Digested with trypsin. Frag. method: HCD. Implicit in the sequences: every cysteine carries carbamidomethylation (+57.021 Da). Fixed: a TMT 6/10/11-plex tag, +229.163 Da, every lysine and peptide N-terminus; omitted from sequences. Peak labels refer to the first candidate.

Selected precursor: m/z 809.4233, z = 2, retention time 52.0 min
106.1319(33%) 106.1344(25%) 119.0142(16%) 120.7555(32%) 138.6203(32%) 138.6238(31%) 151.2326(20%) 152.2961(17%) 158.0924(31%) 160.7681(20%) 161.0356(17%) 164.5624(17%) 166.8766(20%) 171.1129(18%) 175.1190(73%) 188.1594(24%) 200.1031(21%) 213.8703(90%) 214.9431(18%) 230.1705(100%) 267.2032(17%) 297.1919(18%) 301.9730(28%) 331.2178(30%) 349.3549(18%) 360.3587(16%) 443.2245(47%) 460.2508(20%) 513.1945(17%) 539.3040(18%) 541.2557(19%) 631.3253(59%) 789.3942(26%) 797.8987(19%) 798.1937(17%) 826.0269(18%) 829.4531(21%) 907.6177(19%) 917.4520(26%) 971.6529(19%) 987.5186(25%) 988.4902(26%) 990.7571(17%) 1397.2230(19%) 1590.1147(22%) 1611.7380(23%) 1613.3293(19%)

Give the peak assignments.
y1-17 at 158.0924 | y1 at 175.1190 | int. AAG at 200.1031 | tag ion at 230.1705 | b1 at 331.2178 | y4-17 at 443.2245 | y4 at 460.2508 | b4 at 631.3253 | b6 at 789.3942 | y9 at 829.4531 | b8 at 917.4520 | y11 at 987.5186 | b9 at 988.4902

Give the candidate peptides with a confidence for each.
TANDSAAGAVAPTSR
Certainty: very high
Also possible: -

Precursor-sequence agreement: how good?
Taking 809.4233 as the calculated m/z, the error equals 0.0 ppm.

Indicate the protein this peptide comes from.
ENL/AF9-related, isoform B (ear, A0A0B4KG69), residues 359 to 373.

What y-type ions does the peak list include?
y1, y4, y9 and y11.